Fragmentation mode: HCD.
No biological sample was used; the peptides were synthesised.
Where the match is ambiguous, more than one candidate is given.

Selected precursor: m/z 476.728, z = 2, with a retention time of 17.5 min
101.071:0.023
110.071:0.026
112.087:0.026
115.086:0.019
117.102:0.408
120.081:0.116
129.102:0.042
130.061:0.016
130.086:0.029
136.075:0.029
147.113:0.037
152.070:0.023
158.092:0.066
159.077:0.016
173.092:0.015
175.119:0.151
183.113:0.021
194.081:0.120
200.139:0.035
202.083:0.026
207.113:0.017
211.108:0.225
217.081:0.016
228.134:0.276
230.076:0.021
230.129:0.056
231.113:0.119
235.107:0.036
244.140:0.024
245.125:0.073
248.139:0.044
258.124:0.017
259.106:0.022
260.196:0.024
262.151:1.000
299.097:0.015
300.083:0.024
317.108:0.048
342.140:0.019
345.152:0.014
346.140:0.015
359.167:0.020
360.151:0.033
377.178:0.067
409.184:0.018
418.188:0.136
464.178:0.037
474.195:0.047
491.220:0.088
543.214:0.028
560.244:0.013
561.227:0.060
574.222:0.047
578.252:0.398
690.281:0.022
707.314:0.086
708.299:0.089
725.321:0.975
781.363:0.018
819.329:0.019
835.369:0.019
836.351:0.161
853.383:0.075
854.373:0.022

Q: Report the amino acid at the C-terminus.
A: R (arginine).

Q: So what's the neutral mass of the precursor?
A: 951.441 Da, calculated as (m/z − 1.00728) × 2.

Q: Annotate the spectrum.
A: y1 = 175.119 | y2 = 262.151 | y3 = 377.178 | y4 = 491.220 | y5 = 578.252 | y6 = 725.321 | y7 = 853.383 | b2 = 228.134 | y1-NH3 = 158.092 | y2-H2O = 244.140 | y2-NH3 = 245.125 | y3-H2O = 359.167 | y3-NH3 = 360.151 | y4-NH3 = 474.195 | y5-H2O = 560.244 | y5-NH3 = 561.227 | y6-H2O = 707.314 | y6-NH3 = 708.299 | y7-H2O = 835.369 | y7-NH3 = 836.351 | y7-H2O 2+ = 418.188 | b2-NH3 = 211.108 | a2 = 200.139 | internal-SN = 202.083 | internal-FS-CO = 207.113 | internal-ND = 230.076 | internal-FS = 235.107 | internal-SND-H2O = 299.097 | internal-SND = 317.108 | internal-FSND = 464.178 | imm Q = 101.071 | imm R-NH3 = 112.087 | imm F = 120.081

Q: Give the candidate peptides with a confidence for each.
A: VQFSNDSR
Probability correct: 99%

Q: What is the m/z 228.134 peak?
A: The signal at m/z 228.134 is annotated b2: the first 2 residues (VQ), charge 1+.